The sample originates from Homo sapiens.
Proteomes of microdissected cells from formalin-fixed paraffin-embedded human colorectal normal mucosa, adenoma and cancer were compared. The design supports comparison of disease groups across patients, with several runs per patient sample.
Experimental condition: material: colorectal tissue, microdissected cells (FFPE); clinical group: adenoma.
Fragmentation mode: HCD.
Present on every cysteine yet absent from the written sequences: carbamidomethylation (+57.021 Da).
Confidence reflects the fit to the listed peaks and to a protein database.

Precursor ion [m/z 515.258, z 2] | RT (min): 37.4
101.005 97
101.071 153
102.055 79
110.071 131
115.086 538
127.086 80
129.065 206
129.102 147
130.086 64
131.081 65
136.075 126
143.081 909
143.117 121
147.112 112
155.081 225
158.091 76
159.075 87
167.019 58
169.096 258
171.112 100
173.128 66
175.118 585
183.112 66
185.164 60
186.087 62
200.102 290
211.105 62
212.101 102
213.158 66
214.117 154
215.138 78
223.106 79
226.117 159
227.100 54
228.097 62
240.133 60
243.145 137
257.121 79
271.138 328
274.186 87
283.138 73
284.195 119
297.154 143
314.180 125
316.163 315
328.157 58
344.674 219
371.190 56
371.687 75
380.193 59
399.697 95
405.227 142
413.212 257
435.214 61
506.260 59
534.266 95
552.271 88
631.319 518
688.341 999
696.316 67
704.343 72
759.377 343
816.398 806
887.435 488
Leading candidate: AAAGAGPEMVR, very strong, 99%
Chemical formula: C42H72N14O14S
Bonds covered: 9 of 10
Protein match: Mitogen-activated protein kinase 1 (MAPK1, P28482)
Position in protein: 5-15
Taxon: Homo sapiens
Residues the ladder does not order: none
Marked peaks:
int AG-CO 101.07
immonium E 102.06
a2 115.09
int GP-CO 127.09
int AG 129.07
b2 143.08
int GP 155.08
y1-NH3 158.09
y1 175.12
int GAG 186.09
int AAG 200.10
b3 214.12
int AGP 226.12
int PE 227.10
a4 243.15
int AGAG 257.12
b4 271.14
y2 274.19
int GAGP 283.14
y5++ 316.16
y6++ 344.67
y7-H2O++ 371.19
y7++ 380.19
y8-H2O++ 399.70
y3 405.23
y9-H2O++ 435.21
y4 534.27
y5 631.32
y6 688.34
y7 759.38
y8 816.40
y9 887.44